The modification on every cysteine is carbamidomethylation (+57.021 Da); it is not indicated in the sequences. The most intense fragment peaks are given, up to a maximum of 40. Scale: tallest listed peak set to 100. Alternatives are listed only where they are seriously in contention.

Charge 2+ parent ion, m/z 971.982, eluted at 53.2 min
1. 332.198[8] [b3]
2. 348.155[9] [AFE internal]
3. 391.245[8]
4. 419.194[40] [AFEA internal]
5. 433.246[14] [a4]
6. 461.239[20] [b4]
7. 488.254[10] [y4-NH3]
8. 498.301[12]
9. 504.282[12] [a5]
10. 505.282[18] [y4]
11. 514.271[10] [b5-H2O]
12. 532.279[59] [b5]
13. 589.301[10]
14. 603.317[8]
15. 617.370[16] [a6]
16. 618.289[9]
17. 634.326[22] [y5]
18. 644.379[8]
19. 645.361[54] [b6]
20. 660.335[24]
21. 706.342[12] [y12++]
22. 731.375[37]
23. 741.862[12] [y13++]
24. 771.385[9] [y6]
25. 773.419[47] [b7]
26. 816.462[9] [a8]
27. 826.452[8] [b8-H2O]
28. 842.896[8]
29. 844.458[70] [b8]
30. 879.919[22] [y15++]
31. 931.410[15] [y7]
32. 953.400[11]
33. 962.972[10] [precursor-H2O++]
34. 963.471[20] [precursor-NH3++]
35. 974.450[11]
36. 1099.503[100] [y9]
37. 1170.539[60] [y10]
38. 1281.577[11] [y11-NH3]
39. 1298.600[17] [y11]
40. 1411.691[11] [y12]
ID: IAFEALQAPACHENMIK, very strong, 99%
Chemical formula: C85H135N23O25S2
Share of listed intensity explained: 83%
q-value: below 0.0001
Precursor neutral mass: 1941.949 Da

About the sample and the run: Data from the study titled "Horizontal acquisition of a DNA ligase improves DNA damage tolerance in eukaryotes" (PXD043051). Material from Adineta vaga was analysed. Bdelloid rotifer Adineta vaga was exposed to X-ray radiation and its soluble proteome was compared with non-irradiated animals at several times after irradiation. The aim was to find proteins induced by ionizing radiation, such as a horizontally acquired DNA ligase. Conditions of this sample: material: whole animal soluble protein extract. The proteins underwent trypsin digestion. Tandem mass spectra were obtained on timsTOF Pro.